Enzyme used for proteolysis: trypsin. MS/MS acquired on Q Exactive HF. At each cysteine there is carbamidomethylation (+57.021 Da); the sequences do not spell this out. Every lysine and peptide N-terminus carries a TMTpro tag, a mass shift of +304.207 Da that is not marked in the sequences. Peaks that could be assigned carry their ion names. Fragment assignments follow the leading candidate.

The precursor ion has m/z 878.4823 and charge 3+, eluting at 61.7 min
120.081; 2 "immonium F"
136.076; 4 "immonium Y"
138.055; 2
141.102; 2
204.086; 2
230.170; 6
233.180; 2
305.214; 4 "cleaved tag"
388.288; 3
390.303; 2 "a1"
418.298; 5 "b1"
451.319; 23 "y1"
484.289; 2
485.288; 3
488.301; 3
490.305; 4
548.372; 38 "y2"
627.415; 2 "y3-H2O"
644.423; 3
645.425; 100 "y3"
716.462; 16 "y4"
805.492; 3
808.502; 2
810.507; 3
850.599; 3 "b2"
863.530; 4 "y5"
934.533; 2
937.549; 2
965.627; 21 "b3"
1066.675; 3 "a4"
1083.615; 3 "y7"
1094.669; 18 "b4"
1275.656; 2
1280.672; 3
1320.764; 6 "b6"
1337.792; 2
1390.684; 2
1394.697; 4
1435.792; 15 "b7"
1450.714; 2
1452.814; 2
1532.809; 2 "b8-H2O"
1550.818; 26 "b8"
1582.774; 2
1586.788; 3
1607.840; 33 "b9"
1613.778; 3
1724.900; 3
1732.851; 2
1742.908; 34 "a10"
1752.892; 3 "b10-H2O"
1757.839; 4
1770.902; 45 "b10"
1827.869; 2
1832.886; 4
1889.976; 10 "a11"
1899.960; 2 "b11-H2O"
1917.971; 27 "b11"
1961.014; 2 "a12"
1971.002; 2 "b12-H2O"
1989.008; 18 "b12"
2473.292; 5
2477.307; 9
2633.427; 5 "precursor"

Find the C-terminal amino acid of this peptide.
Lysine (K).

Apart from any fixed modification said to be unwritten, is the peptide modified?
Nope.

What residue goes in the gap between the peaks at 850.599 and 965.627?
The two peaks differ by 115.028; this matches aspartate (D), residue mass 115.027.

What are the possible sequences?
IKDEPEDDGYFAPPK (99%)

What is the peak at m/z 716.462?
At m/z 716.462 the ion is y4, which denotes the last 4 residues (APPK), charge 1+.

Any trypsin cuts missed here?
1 found, after K2.

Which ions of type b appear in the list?
b1, b2, b3, b4, b6, b7, b8, b9, b10, b11 and b12.

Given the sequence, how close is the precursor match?
The expected m/z is 878.4808, making the error +1.7 ppm.